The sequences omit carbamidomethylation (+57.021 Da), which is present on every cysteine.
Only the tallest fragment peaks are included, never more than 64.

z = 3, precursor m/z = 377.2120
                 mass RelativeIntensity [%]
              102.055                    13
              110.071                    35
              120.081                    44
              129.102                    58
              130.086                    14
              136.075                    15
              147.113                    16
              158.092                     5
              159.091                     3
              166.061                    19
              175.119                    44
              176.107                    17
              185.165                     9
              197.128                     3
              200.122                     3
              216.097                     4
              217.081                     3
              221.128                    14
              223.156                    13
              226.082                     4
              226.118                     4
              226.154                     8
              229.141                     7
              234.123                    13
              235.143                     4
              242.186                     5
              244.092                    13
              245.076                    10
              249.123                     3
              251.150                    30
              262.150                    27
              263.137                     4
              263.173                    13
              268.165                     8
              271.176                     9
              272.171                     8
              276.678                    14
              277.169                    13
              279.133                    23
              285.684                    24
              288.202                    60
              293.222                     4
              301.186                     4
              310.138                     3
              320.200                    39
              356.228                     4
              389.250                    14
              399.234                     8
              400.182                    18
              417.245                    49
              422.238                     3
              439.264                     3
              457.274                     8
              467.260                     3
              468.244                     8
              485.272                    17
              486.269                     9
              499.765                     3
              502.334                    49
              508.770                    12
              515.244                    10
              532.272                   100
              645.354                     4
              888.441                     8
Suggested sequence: LKNELN(deam)ELR
Conf.: 0.99
PTMs: deamidation on N6
Elemental formula: C48H84N14O17
Share of listed intensity explained: 37%
Protein: Unconventional myosin-Va (Myo5a, Q99104)
Location: 1218-1226
Measured neutral mass: 1128.614 Da
Interpreted peaks:
  175.119 y1
  288.202 y2
  417.245 y3
  532.272 y4
  645.354 y5
  888.441 y7
  508.770 y8²⁺
  242.186 b2
  356.228 b3
  485.272 b4
  158.092 y1-NH3
  271.176 y2-NH3
  399.234 y3-H2O
  200.122 y3-H2O²⁺
  515.244 y4-NH3
  499.765 y8-H2O²⁺
  467.260 b4-H2O
  468.244 b4-NH3
  457.274 a4
  102.055 E immonium

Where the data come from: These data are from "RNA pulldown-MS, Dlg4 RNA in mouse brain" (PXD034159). Biological source: Mus musculus. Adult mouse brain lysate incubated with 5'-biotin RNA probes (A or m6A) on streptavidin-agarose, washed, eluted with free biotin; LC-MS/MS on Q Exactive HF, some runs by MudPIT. Conditions of this sample: material: brain lysate; extract: RNA pulldown eluate (biotin elution). The proteins underwent trypsin digestion. The peptides were measured on Q Exactive HF.